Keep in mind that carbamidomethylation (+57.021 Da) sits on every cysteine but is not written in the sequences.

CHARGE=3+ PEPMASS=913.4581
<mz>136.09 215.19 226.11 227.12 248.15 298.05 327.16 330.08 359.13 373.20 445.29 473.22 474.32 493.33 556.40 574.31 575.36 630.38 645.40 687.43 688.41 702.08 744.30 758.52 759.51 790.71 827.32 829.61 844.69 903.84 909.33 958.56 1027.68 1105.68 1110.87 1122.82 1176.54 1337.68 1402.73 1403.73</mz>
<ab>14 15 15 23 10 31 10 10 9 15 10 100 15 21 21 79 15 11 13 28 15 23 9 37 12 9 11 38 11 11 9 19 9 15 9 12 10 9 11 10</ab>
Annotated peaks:
ion	m/z
imm Y	136.09
y2	248.15
y4	473.22
y4 isotope	474.32
b4	493.33
y5-H2O	556.40
y5	574.31
y5 isotope	575.36
y6	687.43
y6 isotope	688.41
y13++	702.08
y7	758.52
y7 isotope	759.51
y8	829.61
y9	958.56
y10	1105.68
y11	1176.54
y13	1402.73
y13 isotope	1403.73
Possible identities:
1. YDLTPQFAADLTPEAFEAAITPQTK, near certain
Formula: C125H188N28O41; Explained intensity: 66%; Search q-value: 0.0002; Measured neutral mass: 2737.352 Da; Stretches of unproven order: Y1-T4, P5-T12, P13-E14, P22-Q23, T24-K25

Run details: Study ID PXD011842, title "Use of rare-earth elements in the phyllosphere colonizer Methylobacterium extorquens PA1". The sample comes from Methylorubrum extorquens PA1. The sample: strain: PA1; material: bacterial cells. Protease for the digest: trypsin. Measured on Orbitrap Fusion (HCD). Low-resolution MS/MS; allow 0.5 m/z on fragment masses.